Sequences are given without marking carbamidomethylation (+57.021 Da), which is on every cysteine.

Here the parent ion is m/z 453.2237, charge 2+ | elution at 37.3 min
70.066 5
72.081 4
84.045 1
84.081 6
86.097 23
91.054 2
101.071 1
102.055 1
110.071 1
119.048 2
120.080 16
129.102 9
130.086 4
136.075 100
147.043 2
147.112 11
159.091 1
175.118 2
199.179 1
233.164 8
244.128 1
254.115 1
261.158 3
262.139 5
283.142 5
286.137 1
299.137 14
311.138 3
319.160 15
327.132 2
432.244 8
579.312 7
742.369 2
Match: YYFLGDK
Conf.: 99%
Mods: none | Chemical formula: C45H60N8O12 | Precursor mass error: -0.2 ppm | Intensity explained: 90% | Backbone bonds with an ion: 6 of 6 | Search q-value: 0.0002
What each peak is:
70.066 5 unassigned
72.081 4 unassigned
84.045 1 unassigned
84.081 6 immonium K-NH3
86.097 23 immonium L/I
91.054 2 unassigned
101.071 1 unassigned
102.055 1 unassigned
110.071 1 unassigned
119.048 2 unassigned
120.080 16 immonium F
129.102 9 y_1-H2O
130.086 4 y_1-NH3
136.075 100 immonium Y
147.043 2 unassigned
147.112 11 y_1
159.091 1 unassigned
175.118 2 unassigned
199.179 1 unassigned
233.164 8 int. FL-CO
244.128 1 y_2-H2O
254.115 1 unassigned
261.158 3 int. FL
262.139 5 y_2
283.142 5 int. YF-CO
286.137 1 int. LGD
299.137 14 a_2
311.138 3 int. YF
319.160 15 y_3
327.132 2 b_2
432.244 8 y_4
579.312 7 y_5
742.369 2 y_6

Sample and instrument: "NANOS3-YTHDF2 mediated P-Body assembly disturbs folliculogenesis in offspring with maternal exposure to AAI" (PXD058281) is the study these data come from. The analysed material came from Mus musculus. The study asks how maternal exposure to aristolochic acid I disturbs P-body assembly and RNA metabolism in neonatal mouse oocytes during primordial follicle formation. DDX6 immunoprecipitation followed by mass spectrometry was used to identify RNA-processing proteins associated with this P-body core component. Sample details: extract: DDX6 immunoprecipitation. The enzyme used for digestion was trypsin. Fragmentation: HCD; instrument: Q Exactive HF.